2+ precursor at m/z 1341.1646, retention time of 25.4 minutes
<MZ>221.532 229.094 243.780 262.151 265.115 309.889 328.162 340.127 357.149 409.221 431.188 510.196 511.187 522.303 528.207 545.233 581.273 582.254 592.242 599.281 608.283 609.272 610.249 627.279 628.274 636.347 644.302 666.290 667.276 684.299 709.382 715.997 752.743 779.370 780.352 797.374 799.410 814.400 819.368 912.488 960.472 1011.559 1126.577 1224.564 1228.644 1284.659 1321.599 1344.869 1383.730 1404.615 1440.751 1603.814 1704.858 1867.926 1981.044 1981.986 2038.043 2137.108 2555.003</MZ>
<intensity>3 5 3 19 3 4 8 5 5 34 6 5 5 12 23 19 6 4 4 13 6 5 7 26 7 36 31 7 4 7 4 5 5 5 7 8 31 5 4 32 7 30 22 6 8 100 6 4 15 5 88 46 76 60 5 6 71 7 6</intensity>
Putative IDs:
#1 STQNNVGLYTYGVGTDVLYNIFSR (prob. 99%)
Modified residues: none
Monoisotopic mass: 2680.3133 Da
Intensity explained: 81%
Backbone bonds with an ion: 16 of 23
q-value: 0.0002
Order not fixed by the main ion series: S1-N4, G7-L8, G14-D16, S23-R24
Assigned peaks:
262.151	y2
409.221	y3
522.303	y4
636.347	y5
799.410	y6
912.488	y7
1011.559	y8
1284.659	y11
1383.730	y12
1440.751	y13
1603.814	y14
1704.858	y15
1867.926	y16
2038.043	y18
2137.108	y19
431.188	b4
545.233	b5
644.302	b6
814.400	b8
528.207	b5-NH3
627.279	b6-NH3
684.299	b7-NH3
797.374	b8-NH3
1224.564	b11-NH3
229.094	int(NN)
328.162	int(NNV)
357.149	int(QNN)

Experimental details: Digested with trypsin.